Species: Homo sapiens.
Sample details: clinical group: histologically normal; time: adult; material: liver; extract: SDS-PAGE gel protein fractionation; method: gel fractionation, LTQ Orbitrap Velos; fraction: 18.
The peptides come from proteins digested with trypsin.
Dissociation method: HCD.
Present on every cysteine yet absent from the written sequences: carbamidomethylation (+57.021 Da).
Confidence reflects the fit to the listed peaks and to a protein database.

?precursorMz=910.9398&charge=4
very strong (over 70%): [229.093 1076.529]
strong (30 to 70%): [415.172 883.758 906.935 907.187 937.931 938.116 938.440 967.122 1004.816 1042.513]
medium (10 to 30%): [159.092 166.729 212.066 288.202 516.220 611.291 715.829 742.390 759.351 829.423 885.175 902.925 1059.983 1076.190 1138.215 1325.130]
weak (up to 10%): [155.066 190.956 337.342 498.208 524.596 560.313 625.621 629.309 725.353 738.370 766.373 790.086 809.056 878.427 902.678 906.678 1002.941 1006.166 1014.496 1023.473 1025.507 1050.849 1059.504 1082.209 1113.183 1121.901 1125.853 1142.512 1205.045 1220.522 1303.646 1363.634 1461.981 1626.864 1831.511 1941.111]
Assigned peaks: 159.092 is Imm-W | 212.066 is b2-NH3+ | 229.093 is b2+ | 288.202 is y2+ | 415.172 is b3+ | 498.208 is b4-H2O+ | 516.220 is b4+ | 611.291 is b5-H2O+ | 625.621 is y16+++ | 629.309 is b5+ | 715.829 is y12++ | 742.390 is b6+ | 759.351 is y13++ | 829.423 is b7+ | 883.758 is y24+++ | 906.678 is parent-NH3++++ | 937.931 is y16++ | 938.116 is y25+++ | 938.440 is y16++ isotope | 967.122 is y26+++ | 1004.816 is y27+++ | 1042.513 is y28+++ | 1076.190 is y29+++ | 1138.215 is y30+++ | 1220.522 is y10+ | 1325.130 is y24++
Best hit: NNWTLLSYPGAGHLIEPPYSPLCCASTTHDLR
Confidence in the match: very likely
Also possible: none in contention
Theoretical neutral mass: 3639.7239 Da | Source protein: Bile acid-CoA:amino acid N-acyltransferase (BAAT, Q14032) | Species: Homo sapiens | Observed mass: 3639.730 Da